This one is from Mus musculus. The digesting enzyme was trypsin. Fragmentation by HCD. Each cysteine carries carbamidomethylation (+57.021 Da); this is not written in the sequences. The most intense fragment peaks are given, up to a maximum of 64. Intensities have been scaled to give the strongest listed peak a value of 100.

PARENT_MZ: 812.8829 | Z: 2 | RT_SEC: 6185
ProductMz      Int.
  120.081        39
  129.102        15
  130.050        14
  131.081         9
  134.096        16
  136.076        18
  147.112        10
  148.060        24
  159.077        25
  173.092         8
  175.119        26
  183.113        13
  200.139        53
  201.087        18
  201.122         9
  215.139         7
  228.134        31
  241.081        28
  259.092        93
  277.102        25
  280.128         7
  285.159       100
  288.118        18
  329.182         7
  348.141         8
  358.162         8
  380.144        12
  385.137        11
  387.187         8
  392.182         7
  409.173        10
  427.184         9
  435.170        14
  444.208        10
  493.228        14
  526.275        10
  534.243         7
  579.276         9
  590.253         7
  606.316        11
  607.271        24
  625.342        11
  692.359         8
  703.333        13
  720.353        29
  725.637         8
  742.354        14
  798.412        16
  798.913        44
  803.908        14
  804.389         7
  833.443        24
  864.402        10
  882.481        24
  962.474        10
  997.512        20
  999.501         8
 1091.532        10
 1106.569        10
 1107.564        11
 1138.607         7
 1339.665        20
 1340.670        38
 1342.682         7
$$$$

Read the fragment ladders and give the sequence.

With m/z 812.8829 and charge 2+, the precursor has a neutral mass of 1623.751 Da.

y series from the C-terminal end, starting value H2O + H+ (19.018):
y1 148.060: +129.042 = E
y2 277.102: +129.042 = E
y3 348.141: +71.039 = A
y4 435.170: +87.029 = S
y5 534.243: +99.073 = V
Step from the final y ion to the whole peptide (MH+): 1090.52 = a stretch that the mass alone does not identify

Starting from a proton (1.007), the b series reads from the N-terminus:
b2 228.134: +227.127 = a gap that may be A + R, or L/I + N, or Q + V (this step gives no order)
b3 329.182: +101.048 = T
b4 444.208: +115.026 = D
b5 607.271: +163.063 = Y
b6 720.353: +113.082 = L/I
b7 833.443: +113.090 = L/I
b8 962.474: +129.031 = E
b9 1091.532: +129.058 = E

Result: {227.127}TDYLLEEVSAEE, incomplete where a mass is shown. L = Leu or Ile.

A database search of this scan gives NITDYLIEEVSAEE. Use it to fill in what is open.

Gap 227.127 -> NI (227.127)
Calculated mass 1623.752 Da; observed 1623.751 Da.

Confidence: 99%
Assigned peaks: y1-H2O 130.050, Y immonium 136.076, y1 148.060, a2 200.139, b2 228.134, y2-H2O 259.092, y2 277.102, int SAE 288.118, b3 329.182, y3 348.141, int EEV 358.162, int TDY 380.144, int EVSA 387.187, int DYL 392.182, b4-NH3 427.184, y4 435.170, b4 444.208, int ITDY 493.228, y5 534.243, a5 579.276, b5-NH3 590.253, b5 607.271, a6 692.359, b6-NH3 703.333, b6 720.353, b7 833.443, b8 962.474, b9 1091.532